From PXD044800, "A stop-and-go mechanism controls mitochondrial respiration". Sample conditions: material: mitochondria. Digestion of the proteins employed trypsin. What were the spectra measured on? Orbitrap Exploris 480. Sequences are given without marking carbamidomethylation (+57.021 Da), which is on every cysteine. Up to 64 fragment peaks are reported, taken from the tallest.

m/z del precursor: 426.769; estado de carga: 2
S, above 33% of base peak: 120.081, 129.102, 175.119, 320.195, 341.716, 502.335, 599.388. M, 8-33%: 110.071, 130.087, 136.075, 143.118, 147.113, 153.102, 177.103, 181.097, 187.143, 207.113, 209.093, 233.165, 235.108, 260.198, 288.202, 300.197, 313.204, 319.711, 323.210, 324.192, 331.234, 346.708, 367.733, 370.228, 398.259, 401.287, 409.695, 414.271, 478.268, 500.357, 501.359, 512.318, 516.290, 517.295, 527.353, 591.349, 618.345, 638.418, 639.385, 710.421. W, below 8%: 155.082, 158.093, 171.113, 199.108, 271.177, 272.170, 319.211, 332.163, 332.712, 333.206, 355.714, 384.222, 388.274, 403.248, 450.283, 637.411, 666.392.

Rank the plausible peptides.
GLT(-h2o)PTILR (confidence 90%)

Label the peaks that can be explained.
a2: 143.118
b2-H2O: 153.102
y1-NH3: 158.093
b2: 171.113
y1: 175.119
y2-NH3: 271.177
y2: 288.202
y5 2+: 300.197
y6-H2O 2+: 332.712
y6-NH3 2+: 333.206
y6 2+: 341.716
y7 2+: 398.259
y3: 401.287
y4: 502.335
y5: 599.388